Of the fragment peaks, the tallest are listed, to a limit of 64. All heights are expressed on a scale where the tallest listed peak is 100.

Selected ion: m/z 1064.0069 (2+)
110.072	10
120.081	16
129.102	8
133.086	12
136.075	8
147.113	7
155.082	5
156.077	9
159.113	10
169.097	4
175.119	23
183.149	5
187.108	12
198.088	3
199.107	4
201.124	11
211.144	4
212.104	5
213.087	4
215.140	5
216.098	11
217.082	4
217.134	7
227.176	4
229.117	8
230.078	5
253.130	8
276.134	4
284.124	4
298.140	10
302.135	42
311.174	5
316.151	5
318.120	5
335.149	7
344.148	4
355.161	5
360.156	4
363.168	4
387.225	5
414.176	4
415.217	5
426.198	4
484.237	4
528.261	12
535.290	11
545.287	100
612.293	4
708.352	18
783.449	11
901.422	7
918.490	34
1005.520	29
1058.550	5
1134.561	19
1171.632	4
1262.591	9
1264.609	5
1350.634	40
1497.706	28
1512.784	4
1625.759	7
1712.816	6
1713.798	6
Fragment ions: 175.119 -> y1, 335.149 -> y2, 545.287 -> y4, 708.352 -> y5, 918.490 -> y7, 1005.520 -> y8, 1134.561 -> y9, 1350.634 -> y11, 1497.706 -> y12, 1625.759 -> y13, 187.108 -> b2, 302.135 -> b3, 415.217 -> b4, 318.120 -> y2-NH3, 528.261 -> y4-NH3, 169.097 -> b2-H2O, 284.124 -> b3-H2O, 484.237 -> b5-H2O, 612.293 -> b6-H2O, 159.113 -> a2, 387.225 -> a4, 183.149 -> internal PL-CO, 198.088 -> internal SQ-H2O, 201.124 -> internal LS, 211.144 -> internal PL, 216.098 -> internal SQ, 217.082 -> internal SE, 229.117 -> internal DL, 276.134 -> internal QF, 298.140 -> internal DLS-H2O, 316.151 -> internal DLS, 363.168 -> internal SQF, 120.081 -> imm(F), 136.075 -> imm(Y)
Best candidate: SVDLSQFSEESPLYPIC[Carbamidomethyl]R (99%)
Modified residues: carbamidomethylation on C17; Molecular formula: C93H143N23O32S; Matched intensity: 73%; Cleavages seen: 13 of 17; Taxon: Spodoptera frugiperda; Residues whose order the peaks leave open: S1-V2, S8-E9, P12-L13, P15-I16

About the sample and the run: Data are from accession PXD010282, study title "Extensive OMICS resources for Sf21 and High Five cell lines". Organisms in this study: Spodoptera frugiperda and Trichoplusia ni. Conditions of this sample: strain: Sf21; material: cells; extract: tryptic peptides, high pH reversed-phase prefractionated; method: MaxQuant Andromeda peak list, HCD FTMS. Proteins were cut into peptides with trypsin. Multiply charged fragments may be listed at their singly charged m/z, since the data were charge-deconvoluted.